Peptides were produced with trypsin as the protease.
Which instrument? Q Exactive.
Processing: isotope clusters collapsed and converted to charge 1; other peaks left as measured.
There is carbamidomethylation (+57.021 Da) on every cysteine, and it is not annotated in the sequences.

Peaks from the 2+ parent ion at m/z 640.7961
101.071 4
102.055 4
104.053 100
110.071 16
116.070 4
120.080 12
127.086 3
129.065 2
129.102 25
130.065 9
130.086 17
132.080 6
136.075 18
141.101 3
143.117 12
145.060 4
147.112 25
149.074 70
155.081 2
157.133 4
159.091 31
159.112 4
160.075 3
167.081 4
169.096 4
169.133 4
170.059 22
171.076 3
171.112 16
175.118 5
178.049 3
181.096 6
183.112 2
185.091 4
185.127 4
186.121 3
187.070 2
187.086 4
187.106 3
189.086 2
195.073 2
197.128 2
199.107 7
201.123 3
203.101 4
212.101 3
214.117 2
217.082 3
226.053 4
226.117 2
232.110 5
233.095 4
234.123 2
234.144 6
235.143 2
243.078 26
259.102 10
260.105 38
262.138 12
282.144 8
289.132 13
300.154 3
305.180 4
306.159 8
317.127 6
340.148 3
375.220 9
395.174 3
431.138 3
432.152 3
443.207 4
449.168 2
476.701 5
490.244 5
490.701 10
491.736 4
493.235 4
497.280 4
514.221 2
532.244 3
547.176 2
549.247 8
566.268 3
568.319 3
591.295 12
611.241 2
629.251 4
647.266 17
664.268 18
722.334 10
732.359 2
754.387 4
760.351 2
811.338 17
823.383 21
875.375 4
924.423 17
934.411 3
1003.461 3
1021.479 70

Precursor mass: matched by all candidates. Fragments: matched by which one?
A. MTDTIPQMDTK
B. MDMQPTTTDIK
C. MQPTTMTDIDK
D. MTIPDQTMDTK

C - MQPTTMTDIDK. In terms of matched b and y ions, the counts are 3 for A, 2 for B, 10 for C and 2 for D.

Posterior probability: 0.99
Peaks accounted for: imm M (104.053), y9 (1021.479), b2 (260.105), b2-NH3 (243.078), y1 (147.112), y1-H2O (129.102), y7 (823.383), y1-NH3 (130.086), y8 (924.423), internal PTTMTD (647.266), y2 (262.138), y5 (591.295), y6 (722.334), y3 (375.220), internal PTT-H2O (282.144), y4 (490.244), a2 (232.110), imm Q (101.071), internal PTT (300.154), y9-H2O (1003.461), y10-H2O 2+ (566.268), internal TMTD (449.168)